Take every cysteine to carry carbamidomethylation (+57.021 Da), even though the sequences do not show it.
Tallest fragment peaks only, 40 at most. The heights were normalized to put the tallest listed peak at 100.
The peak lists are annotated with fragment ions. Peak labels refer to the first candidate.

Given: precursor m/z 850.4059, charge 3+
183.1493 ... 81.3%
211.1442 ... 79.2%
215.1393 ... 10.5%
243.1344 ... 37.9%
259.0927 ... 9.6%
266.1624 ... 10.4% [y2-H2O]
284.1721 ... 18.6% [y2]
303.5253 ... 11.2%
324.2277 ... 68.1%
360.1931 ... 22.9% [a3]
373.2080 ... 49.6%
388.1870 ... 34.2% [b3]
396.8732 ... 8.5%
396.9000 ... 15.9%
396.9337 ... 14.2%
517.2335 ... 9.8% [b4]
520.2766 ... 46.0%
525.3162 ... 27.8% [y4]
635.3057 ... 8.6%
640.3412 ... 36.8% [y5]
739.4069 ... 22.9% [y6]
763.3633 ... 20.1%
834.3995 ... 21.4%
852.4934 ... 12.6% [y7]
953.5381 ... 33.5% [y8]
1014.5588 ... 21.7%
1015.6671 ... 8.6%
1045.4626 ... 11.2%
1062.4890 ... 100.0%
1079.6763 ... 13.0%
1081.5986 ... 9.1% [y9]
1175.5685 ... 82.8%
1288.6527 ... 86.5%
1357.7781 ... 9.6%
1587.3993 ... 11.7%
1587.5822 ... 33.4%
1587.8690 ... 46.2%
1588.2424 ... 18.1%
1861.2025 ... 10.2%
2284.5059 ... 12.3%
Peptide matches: {"(-17.03)-QYLEETEDSDFKQTLVDIQHK": "90%"}
Modified residues: cyclisation to pyroglutamate on the N-terminus | Formula: C112H169N27O41 | Theoretical neutral mass: 2548.1969 Da | Error: -0.4 ppm | Cleavages seen: 9 of 20 | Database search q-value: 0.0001 | Neutral mass: 2548.196 Da | Order not shown by the fragments: Q1-L3, E5-K12, I18-Q19, H20-K21
Likely co-fragmented peptide: SIPILINNAGADFPEK, charge 2, m/z 849.96; its peaks: y3 373.21, y4 520.28, y5 635.31, y7 763.36, y8 834.40, y10 1062.49, y11 1175.57, y12 1288.65

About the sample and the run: Derived from Schistosoma mansoni. Digestion protease: trypsin.